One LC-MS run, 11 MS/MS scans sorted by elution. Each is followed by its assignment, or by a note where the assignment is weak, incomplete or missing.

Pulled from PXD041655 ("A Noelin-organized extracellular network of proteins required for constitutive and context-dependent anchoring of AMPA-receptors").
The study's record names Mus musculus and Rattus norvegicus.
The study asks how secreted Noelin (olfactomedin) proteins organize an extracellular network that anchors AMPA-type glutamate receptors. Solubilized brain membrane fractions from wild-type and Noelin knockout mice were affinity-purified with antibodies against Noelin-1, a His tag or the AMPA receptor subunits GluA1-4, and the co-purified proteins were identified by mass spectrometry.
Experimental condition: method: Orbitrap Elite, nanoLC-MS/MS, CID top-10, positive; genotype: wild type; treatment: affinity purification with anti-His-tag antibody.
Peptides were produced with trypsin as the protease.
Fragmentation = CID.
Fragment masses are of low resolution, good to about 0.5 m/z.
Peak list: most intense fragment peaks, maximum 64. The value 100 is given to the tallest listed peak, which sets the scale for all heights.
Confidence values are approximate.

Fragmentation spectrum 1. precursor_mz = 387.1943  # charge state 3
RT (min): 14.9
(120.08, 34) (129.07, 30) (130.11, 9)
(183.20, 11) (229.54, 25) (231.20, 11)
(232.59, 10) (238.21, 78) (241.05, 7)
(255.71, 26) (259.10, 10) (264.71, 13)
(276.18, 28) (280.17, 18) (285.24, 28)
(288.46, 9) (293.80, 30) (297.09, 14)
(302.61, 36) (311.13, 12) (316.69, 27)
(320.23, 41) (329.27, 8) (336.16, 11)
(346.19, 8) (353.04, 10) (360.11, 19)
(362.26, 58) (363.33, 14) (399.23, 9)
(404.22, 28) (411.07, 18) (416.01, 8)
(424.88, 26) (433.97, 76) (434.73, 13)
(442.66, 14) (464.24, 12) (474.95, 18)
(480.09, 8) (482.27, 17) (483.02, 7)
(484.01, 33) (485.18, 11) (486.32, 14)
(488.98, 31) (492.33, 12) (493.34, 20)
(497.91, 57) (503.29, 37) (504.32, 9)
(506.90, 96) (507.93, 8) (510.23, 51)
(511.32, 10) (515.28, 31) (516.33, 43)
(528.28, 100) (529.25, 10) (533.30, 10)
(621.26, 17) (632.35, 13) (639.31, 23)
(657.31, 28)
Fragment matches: nothing assigned
Plausible peptides: unknown

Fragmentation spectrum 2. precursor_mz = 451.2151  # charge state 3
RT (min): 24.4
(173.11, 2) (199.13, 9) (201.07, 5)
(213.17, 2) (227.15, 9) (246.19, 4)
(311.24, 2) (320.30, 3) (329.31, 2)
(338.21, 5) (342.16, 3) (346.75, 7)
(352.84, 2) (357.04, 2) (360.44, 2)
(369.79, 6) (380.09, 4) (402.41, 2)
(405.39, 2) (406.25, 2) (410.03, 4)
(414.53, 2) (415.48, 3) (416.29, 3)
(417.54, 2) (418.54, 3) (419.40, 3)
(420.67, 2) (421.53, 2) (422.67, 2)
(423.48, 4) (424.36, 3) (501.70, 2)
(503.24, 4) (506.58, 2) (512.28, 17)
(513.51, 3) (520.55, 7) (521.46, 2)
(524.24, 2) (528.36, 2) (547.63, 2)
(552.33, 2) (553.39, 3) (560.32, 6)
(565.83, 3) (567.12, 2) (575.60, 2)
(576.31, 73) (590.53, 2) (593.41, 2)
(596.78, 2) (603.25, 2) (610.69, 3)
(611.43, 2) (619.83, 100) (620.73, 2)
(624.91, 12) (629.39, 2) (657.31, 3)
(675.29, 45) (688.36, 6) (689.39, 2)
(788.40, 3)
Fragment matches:
* 173.11 = a2
* 201.07 = b2
* 512.28 = y8^2
* 576.31 = y10^2
* 619.83 = y11^2
Plausible peptides:
1) ISGAPDKYES[+27.9949]EK - 0.85
2) none of these - 0.15
Modified residues: formylation on S10
Residues the ladder does not order: G3-A4, P5-K12

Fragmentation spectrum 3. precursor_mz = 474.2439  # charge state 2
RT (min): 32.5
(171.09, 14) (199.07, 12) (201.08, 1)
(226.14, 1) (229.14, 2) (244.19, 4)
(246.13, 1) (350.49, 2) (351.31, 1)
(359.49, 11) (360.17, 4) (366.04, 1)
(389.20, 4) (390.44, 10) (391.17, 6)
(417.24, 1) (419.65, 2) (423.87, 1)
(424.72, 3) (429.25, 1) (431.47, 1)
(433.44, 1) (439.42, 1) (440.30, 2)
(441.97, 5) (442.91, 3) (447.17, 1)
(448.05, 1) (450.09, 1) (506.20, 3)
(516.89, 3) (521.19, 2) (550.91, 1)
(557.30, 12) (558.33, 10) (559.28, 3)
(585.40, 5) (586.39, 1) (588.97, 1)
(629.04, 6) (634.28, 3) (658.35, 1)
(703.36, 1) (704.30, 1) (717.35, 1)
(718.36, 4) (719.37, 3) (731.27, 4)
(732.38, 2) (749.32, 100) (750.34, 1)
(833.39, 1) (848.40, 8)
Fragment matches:
* 171.09 = a2
* 199.07 = b2
* 244.19 = y2
* 391.17 = y3
* 424.72 = y7^2
* 506.20 = y4
* 557.30 = b5
* 634.28 = y5
* 731.27 = y6-H2O
* 749.32 = y6
* 750.34 = y6+i
* 848.40 = y7
Plausible peptides:
1) VVS[+27.9949]QDFPK - 0.90
Modified residues: formylation on S3
Residues the ladder does not order: P7-K8

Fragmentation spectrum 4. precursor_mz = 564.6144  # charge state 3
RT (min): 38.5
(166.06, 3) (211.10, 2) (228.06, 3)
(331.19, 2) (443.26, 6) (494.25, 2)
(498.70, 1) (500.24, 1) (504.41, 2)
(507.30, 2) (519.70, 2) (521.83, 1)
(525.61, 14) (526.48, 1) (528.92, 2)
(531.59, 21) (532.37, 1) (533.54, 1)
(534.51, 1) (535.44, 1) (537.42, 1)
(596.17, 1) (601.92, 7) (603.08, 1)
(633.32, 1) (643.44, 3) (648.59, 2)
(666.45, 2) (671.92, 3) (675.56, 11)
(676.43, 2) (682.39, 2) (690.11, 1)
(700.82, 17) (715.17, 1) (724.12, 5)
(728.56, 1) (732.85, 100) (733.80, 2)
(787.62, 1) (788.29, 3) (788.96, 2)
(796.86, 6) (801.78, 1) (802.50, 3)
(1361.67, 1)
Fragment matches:
* 166.06 = y2^2
* 211.10 = b2-NH3
* 228.06 = b2
* 331.19 = y2
* 494.25 = y8^2
* 525.61 = y13-H2O^3
* 531.59 = y13^3
* 601.92 = y10^2
* 675.56 = y11^2
* 732.85 = y12^2
* 796.86 = y13^2
* 1361.67 = b12
Plausible peptides:
1) VQN[+0.9840]M[+15.9949]SQSIEVLDRR - 0.85
2) VQNM[+15.9949]SQ[+0.9840]SIEVLDRR - 0.10
The site of the modification is ambiguous.
Modified residues: deamidation on N3 and oxidation on M4
Residues the ladder does not order: S5-Q6, S7-D12

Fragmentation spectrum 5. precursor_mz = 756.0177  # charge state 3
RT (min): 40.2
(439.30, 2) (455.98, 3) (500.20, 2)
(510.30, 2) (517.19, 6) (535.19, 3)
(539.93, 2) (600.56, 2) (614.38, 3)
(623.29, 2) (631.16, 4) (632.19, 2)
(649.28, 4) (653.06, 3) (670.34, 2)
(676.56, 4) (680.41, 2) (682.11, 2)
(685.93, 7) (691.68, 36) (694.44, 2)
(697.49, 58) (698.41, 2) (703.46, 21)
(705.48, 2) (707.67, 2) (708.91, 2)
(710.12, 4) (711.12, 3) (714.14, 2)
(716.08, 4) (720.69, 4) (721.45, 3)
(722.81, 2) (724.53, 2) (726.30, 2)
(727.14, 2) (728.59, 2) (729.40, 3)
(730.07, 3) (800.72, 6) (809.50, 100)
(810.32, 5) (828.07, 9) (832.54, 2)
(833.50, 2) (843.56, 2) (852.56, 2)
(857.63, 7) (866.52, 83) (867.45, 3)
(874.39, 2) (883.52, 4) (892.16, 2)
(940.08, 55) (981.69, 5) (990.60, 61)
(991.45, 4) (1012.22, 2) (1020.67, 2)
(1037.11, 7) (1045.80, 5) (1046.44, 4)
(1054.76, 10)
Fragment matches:
* 439.30 = y3
* 510.30 = y4
* 535.19 = b5
* 623.29 = y5
* 649.28 = b6
* 653.06 = y11^2
* 703.46 = y18^3
* 809.50 = y14^2
* 866.52 = y15^2
* 940.08 = y16^2
* 990.60 = y17^2
* 1054.76 = y18^2
Plausible peptides:
1) SAQTFNPTS[+27.9949]SQNTHNLATYR - 0.45
2) SAQTFNPTSS[+27.9949]QNTHNLATYR - 0.20
3) SAQTFNPT[+27.9949]SSQNTHNLATYR - 0.10
4) SAQTFNPTSSQNT[+27.9949]HNLATYR - 0.10
The site of the modification is ambiguous.
Taxon: Rattus norvegicus

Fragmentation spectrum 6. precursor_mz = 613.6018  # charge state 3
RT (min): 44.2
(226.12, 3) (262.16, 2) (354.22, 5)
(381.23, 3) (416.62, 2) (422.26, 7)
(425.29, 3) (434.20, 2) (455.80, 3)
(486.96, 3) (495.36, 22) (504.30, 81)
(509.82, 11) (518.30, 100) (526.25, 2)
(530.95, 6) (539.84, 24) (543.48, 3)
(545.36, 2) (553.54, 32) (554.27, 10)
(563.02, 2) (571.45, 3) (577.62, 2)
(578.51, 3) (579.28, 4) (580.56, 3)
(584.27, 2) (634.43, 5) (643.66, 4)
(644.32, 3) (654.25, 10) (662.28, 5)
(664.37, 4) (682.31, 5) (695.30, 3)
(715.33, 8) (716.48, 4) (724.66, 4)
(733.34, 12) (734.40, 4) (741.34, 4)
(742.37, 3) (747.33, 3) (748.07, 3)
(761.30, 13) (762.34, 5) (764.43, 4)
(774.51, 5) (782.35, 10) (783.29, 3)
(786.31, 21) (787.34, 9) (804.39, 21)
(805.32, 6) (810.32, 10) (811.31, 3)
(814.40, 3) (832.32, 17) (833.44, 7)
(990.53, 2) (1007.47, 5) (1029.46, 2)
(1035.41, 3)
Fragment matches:
* 262.16 = y2
* 422.26 = y3
* 434.20 = b3
* 455.80 = y7^2
* 495.36 = y8-H2O^2
* 504.30 = y8^2
* 539.84 = y9^2
* 553.54 = y4
* 654.25 = y5
* 662.28 = b5
* 733.34 = a6
* 761.30 = b6
* 762.34 = b6+i
* 782.35 = y6
* 832.32 = b7
* 833.44 = b7+i
* 1007.47 = y8
Plausible peptides:
1) C[+57.0215]IC[+57.0215]T[+27.9949]VVAPQQTMC[+57.0215]SR - 0.65
2) [+27.9949]-C[+57.0215]IC[+57.0215]TVVAPQQTMC[+57.0215]SR - 0.20
3) none of these - 0.15
The site of the modification is ambiguous.

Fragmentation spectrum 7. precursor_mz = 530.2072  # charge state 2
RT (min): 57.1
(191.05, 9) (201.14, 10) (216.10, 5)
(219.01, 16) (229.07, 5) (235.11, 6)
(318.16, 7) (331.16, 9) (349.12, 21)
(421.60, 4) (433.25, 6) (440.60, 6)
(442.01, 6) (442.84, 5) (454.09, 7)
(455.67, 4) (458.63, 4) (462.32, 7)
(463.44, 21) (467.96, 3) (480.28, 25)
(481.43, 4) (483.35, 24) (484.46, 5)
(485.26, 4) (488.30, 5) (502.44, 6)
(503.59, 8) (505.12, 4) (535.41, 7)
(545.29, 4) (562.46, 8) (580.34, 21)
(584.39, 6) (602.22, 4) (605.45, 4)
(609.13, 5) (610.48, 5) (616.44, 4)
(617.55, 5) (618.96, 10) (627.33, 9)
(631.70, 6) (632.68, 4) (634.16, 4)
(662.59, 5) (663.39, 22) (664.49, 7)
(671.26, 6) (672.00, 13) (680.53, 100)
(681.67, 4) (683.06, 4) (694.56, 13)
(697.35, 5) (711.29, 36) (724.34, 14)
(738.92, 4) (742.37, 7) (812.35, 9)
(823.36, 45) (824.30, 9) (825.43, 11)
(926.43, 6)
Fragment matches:
* 191.05 = a2
* 201.14 = b2-H2O
* 219.01 = b2
* 235.11 = y2
* 318.16 = b3
* 331.16 = y3-H2O
* 349.12 = y3
* 433.25 = b4
* 462.32 = y4-H2O
* 480.28 = y4
* 481.43 = y4+i
* 580.34 = b5
* 627.33 = y5
* 711.29 = b6
* 724.34 = y6-H2O
* 742.37 = y6
* 823.36 = y7-H2O
* 824.30 = y7-H2O+i
* 825.43 = b7
* 926.43 = b8
Plausible peptides:
1) SMVDFMNTD - 0.99
Modified residues: none
Residues the ladder does not order: S1-M2

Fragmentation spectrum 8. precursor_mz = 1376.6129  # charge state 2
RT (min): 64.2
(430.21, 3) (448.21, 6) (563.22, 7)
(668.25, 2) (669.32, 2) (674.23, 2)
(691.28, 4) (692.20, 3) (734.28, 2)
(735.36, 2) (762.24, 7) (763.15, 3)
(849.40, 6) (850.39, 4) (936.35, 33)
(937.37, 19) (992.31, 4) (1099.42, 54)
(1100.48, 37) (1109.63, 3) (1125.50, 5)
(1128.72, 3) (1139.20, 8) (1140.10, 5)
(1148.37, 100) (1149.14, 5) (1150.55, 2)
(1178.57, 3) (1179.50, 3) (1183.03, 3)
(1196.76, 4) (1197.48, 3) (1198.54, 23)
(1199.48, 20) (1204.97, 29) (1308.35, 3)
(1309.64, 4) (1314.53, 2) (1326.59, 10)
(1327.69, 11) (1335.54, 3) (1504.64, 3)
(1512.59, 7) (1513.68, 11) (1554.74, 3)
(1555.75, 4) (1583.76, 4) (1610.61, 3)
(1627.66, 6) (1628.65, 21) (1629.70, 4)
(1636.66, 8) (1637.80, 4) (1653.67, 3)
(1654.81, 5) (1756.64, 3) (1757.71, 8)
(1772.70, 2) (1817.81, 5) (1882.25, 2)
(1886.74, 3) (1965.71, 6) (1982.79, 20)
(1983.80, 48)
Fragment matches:
* 448.21 = y4
* 563.22 = y5
* 674.23 = y6-NH3
* 691.28 = y6
* 762.24 = y7
* 763.15 = y7+i
* 936.35 = y9
* 937.37 = y9+i
* 1099.42 = y10
* 1100.48 = y10+i
* 1125.50 = b11
* 1148.37 = y20^2
* 1198.54 = y11
* 1199.48 = y11+i
* 1204.97 = y21^2
* 1326.59 = y12
* 1512.59 = y13
* 1554.74 = b14
* 1555.75 = b14+i
* 1610.61 = y14-NH3
* 1627.66 = y14
* 1636.66 = b15-NH3
* 1637.80 = b15-NH3+i
* 1653.67 = b15
* 1756.64 = y15
* 1886.74 = b17-NH3
* 1965.71 = y17-NH3
* 1982.79 = y17
Plausible peptides:
1) STGVLPTNPEES[+27.9949]WQVYSSAQDSEGR - 0.90
Modified residues: formylation on S12
Residues the ladder does not order: S1-V4, P6-N8, P9-E10, S22-R25

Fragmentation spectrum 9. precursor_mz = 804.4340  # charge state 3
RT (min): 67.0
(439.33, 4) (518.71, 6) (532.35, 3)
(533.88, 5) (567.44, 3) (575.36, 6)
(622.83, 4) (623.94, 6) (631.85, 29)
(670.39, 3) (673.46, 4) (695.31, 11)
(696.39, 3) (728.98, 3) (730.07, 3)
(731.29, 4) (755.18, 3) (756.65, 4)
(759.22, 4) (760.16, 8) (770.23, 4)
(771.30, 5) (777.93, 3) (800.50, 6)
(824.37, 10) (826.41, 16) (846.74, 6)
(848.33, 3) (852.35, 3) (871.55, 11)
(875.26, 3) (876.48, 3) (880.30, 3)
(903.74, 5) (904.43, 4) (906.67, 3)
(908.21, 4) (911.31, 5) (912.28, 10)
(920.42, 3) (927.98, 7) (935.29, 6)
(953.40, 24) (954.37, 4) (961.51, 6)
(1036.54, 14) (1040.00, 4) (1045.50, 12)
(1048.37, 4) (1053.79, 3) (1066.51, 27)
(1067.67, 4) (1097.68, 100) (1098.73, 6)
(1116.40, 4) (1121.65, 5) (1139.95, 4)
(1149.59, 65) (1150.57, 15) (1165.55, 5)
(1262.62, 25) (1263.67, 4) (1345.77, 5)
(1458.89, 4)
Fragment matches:
* 518.71 = b9^2
* 532.35 = y5
* 623.94 = b11^2
* 631.85 = y11^2
* 673.46 = b12^2
* 695.31 = y6
* 696.39 = y6+i
* 730.07 = b13^2
* 824.37 = y7
* 826.41 = b7
* 871.55 = y15^2
* 927.98 = y16^2
* 953.40 = y8
* 954.37 = y8+i
* 1036.54 = b9
* 1040.00 = b18^2
* 1066.51 = y9
* 1067.67 = y9+i
* 1097.68 = b19^2
* 1149.59 = b10
* 1150.57 = b10+i
* 1165.55 = y10
* 1262.62 = y11
* 1263.67 = y11+i
* 1345.77 = b12
* 1458.89 = b13
Plausible peptides:
1) AKMD[-18.0106]ELRPLIPVLEEYKADAK - 0.65
2) AKMDE[-18.0106]LRPLIPVLEEYKADAK - 0.20
3) none of these - 0.15
The site of the modification is ambiguous.

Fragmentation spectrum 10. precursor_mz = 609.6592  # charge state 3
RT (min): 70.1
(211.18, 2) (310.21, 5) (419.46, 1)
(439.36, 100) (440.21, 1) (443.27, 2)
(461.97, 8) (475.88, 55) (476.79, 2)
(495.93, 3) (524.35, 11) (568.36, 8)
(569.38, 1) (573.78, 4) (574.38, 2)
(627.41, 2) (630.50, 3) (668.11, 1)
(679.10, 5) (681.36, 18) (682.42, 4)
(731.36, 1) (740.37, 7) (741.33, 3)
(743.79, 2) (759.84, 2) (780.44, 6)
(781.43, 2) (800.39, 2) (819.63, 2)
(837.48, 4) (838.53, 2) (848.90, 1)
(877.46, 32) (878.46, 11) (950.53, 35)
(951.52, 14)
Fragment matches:
* 310.21 = y2
* 439.36 = y7^2 or y3
* 475.88 = b8^2
* 495.93 = y8^2
* 524.35 = b9^2
* 568.36 = y4
* 569.38 = y4+i
* 573.78 = b10^2
* 630.50 = b11^2
* 679.10 = y11^2
* 681.36 = y5
* 682.42 = y5+i
* 780.44 = y6
* 781.43 = y6+i
* 837.48 = b7
* 838.53 = b7+i
* 877.46 = y7
* 878.46 = y7+i
* 950.53 = b8
* 951.52 = b8+i
Plausible peptides:
1) MD[-18.0106]ELRPLIPVLEEYK - 0.75
2) MDE[-18.0106]LRPLIPVLEEYK - 0.10
The site of the modification is ambiguous.

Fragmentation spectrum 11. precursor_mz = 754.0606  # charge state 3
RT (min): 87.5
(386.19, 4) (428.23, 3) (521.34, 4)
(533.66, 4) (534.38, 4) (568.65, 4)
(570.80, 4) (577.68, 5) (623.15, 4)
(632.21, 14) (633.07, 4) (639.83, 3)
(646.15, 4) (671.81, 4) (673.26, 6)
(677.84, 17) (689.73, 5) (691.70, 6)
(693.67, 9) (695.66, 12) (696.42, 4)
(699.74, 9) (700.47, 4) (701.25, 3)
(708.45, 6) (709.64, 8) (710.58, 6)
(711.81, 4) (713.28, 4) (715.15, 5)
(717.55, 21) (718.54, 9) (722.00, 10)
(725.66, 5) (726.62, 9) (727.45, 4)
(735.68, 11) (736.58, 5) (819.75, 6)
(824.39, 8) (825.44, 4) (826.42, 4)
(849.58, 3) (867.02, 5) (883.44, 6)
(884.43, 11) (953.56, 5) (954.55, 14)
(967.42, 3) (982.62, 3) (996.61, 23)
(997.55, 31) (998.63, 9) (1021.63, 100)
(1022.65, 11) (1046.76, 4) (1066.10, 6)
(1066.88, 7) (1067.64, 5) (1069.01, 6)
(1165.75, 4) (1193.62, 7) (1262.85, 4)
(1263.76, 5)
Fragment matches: nothing assigned
Plausible peptides: no reliable match